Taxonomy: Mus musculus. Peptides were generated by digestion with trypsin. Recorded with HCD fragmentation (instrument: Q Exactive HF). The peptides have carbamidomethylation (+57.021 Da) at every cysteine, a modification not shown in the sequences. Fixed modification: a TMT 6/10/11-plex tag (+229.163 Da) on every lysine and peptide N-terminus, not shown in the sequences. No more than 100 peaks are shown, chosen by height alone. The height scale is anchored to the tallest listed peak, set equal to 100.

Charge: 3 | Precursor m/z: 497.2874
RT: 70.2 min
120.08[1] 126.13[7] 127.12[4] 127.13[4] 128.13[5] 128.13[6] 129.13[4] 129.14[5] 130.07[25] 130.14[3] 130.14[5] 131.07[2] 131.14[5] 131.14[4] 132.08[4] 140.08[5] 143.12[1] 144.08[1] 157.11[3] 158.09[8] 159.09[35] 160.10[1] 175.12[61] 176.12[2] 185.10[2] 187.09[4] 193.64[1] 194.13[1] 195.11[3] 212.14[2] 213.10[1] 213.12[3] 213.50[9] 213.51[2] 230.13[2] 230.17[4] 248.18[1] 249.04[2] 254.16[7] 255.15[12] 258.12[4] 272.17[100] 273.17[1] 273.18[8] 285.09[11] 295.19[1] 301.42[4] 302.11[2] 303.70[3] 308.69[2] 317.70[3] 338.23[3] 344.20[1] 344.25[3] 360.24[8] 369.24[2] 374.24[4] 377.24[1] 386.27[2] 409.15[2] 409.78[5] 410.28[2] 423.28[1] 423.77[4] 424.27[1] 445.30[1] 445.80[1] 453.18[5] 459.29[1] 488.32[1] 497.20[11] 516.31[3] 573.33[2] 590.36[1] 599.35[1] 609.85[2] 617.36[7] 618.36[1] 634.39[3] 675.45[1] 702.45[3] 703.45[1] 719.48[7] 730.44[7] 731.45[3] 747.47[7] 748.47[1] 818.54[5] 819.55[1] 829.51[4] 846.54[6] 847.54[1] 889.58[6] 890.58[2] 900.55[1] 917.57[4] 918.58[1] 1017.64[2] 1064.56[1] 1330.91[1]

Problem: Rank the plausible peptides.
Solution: RFTLVAWDPR
Match confidence: 99%
Other contenders: none in contention

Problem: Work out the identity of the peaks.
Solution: imm. F 120.08 | reporter 126.13 | reporter 127.12 | reporter 127.13 | reporter 128.13 | reporter 128.13 | reporter 129.13 | reporter 129.14 | reporter 130.14 | reporter 130.14 | reporter 131.14 | reporter 131.14 | y1-H2O 157.11 | y1-NH3 158.09 | imm. W 159.09 | imm. W M+1 160.10 | y1 175.12 | y1 M+1 176.12 | b1 2+ 193.64 | internal AW-CO 230.13 | whole tag 230.17 | y2-H2O 254.16 | y2-NH3 255.15 | internal AW 258.12 | y2 272.17 | y2 M+1 273.18 | internal WD 302.11 | b3-H2O 2+ 308.69 | b3 2+ 317.70 | b4 2+ 374.24 | b1 386.27 | b5 2+ 423.77 | b5 2+ M+1 424.27 | b6 2+ 459.29 | b2-NH3 516.31 | b8 2+ 609.85 | b3-NH3 617.36 | b3-NH3 M+1 618.36 | b3 634.39 | a4 719.48 | b4-NH3 730.44 | b4-NH3 M+1 731.45 | b4 747.47 | b4 M+1 748.47 | a5 818.54 | a5 M+1 819.55 | b5-NH3 829.51 | b5 846.54 | b5 M+1 847.54 | a6 889.58 | a6 M+1 890.58 | b6-NH3 900.55 | b6 917.57 | b6 M+1 918.58

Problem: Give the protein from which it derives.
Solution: Serine hydrolase BPHL (Bphl, Q8R164), residues 88 to 97.

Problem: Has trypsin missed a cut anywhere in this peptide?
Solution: 1, C-terminal to R1.

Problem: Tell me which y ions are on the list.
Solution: y1 and y2.